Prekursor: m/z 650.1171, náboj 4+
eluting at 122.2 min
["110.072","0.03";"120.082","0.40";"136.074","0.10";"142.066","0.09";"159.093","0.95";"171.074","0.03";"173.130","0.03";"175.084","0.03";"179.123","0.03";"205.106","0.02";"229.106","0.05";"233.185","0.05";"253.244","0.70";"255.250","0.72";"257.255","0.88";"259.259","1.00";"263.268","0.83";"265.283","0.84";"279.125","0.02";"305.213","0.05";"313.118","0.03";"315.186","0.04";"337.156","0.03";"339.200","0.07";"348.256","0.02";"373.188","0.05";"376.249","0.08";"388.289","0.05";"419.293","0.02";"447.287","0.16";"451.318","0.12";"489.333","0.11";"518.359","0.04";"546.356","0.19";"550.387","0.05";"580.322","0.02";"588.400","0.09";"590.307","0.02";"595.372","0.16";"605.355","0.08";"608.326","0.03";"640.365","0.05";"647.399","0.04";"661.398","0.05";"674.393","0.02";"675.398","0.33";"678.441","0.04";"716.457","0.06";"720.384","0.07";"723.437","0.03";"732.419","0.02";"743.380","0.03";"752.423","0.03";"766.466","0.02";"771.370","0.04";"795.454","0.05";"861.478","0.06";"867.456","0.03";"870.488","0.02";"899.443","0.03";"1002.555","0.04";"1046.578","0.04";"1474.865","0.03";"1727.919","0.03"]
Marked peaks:
| m/z | ion |
|---|---|
| 451.318 | y1 |
| 595.372 | y3 |
| 723.437 | y4 |
| 376.249 | b1 |
| 447.287 | b2 |
| 546.356 | b3 |
| 675.398 | b4 |
| 861.478 | b5 |
| 1727.919 | b10 |
| 348.256 | a1 |
| 419.293 | a2 |
| 518.359 | a3 |
| 647.399 | a4 |
| 605.355 | int DGK(+304.21) |
| 720.384 | int DGK(+304.21)D |
| 752.423 | int FDGK(+304.21) |
| 120.082 | imm(F) |
| 159.093 | imm(W) |
| 305.213 | cleaved tag |
Match: (+304.21)-AAVEWFDGK(+304.21)DFQGSK(+304.21)
Certainty: 90%
Mods: a TMTpro tag on the N-terminus, a TMTpro tag on K9 and a TMTpro tag on K15
Chemical formula: C101[13C]21H184N22[15N]6O33
Precursor mass error: +11.0 ppm
Share of listed intensity explained: 30%
Probably mixed in: (+304.21)-ALVQNDTLLQVK(+304.21), 3+, precursor 650.73. Ions: b2 489.333, y2 550.387, b3 588.400, y3 678.441, b4 716.457, b7 1046.578

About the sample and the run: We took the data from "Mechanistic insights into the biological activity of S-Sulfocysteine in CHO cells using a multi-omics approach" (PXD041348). The sample was obtained from Cricetulus griseus. Conditions of this sample: run type: fraction series; strain: CHO-K1 GS; material: cells; extract: tryptic peptides, high pH reversed-phase fraction; fraction: fraction 3. Digestion enzyme: trypsin. The data come from timsTOF Pro.